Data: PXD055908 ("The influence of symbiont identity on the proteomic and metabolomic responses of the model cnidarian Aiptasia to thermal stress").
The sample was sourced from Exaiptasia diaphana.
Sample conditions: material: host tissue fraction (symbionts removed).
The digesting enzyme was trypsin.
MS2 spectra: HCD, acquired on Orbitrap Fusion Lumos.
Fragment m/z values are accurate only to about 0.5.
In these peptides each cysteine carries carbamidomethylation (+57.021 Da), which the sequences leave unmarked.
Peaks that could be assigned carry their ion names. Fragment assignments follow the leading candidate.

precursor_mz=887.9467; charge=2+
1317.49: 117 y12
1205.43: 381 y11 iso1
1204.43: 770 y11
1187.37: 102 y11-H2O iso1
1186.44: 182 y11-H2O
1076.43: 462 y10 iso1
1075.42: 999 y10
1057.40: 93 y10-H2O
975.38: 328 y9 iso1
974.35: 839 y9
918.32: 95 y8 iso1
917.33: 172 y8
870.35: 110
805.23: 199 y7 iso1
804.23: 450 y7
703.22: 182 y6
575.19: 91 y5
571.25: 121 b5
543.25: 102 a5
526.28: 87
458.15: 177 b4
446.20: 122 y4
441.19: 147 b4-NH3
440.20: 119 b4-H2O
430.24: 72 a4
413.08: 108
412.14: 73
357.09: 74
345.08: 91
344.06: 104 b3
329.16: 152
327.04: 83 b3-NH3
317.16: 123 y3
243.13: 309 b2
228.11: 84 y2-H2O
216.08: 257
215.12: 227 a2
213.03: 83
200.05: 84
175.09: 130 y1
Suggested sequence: LETNLETGLTQEEAAR (99%)
PTMs: none
Calculated mass: 1773.8745 Da
Explained intensity: 87%
Bond coverage: 13 of 15
Neutral mass: 1773.879 Da